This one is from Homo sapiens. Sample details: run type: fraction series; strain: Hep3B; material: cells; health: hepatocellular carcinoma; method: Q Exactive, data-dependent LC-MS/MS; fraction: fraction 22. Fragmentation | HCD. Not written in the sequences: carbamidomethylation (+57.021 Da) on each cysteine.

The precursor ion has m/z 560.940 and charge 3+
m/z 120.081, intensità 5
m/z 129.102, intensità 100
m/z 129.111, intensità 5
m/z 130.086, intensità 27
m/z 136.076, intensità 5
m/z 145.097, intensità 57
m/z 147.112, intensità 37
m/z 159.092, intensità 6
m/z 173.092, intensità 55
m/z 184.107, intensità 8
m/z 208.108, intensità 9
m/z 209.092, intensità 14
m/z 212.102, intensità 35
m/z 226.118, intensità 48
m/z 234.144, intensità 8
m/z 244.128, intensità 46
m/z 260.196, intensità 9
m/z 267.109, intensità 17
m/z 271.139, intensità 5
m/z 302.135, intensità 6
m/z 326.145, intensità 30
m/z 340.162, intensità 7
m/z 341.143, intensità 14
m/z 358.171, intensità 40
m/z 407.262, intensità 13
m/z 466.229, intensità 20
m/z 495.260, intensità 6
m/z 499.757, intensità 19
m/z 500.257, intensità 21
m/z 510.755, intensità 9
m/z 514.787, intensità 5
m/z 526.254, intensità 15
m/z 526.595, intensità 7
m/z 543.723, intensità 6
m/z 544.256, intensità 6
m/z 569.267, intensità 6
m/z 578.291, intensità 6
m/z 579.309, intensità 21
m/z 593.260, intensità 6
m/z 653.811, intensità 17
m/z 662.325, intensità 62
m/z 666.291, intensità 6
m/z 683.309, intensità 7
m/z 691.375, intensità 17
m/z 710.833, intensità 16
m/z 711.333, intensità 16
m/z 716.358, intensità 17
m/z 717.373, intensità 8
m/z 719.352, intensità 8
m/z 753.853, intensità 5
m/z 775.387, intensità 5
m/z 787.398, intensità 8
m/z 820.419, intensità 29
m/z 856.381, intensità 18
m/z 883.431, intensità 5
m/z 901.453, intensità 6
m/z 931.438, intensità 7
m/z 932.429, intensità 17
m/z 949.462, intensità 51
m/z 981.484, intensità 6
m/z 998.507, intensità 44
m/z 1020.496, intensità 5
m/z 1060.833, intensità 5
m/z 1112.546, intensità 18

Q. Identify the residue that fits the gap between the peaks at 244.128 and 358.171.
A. They sit 114.043 apart, and that matches asparagine (N) (residue mass 114.043).

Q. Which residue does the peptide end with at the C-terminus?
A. Lysine, written K.

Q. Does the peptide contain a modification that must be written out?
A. Nope.

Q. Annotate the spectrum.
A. 147.11 is y1 +K, 260.20 is y2 +L, 407.26 is y3 +F, 579.31 is y5 +GD, 901.45 is y8 +NAH, 998.51 is y9 +P, 499.76 is y9(2+), 1112.55 is y10 +N, 662.33 is y12(2+) +PN, 719.35 is y13(2+) +N, 244.13 is b2 +DK, 358.17 is b3 +N, 569.27 is b5 +PN, 683.31 is b6 +N, 129.10 is y1-18, 130.09 is y1-17, 883.43 is y8-18, 981.48 is y9-17, 653.81 is y12-17(2+), 710.83 is y13-17(2+), 226.12 is b2-18, 340.16 is b3-18, 341.14 is b3-17, 184.11 is int. NP-28, 212.10 is int. NP, 326.15 is int. NPN, 120.08 is immonium F, 500.26 is y9(2+) 13C, 711.33 is y13-17(2+) 13C

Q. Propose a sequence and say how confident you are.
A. DKNPNNPNAHGDFLK
Confidence in the match: 0.99

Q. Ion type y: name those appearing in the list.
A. y1, y2, y3, y5, y8, y9, y10, y12 and y13.

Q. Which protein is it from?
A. DnaJ homolog subfamily C member 10 (DNAJC10, Q8IXB1), residues 65 to 79.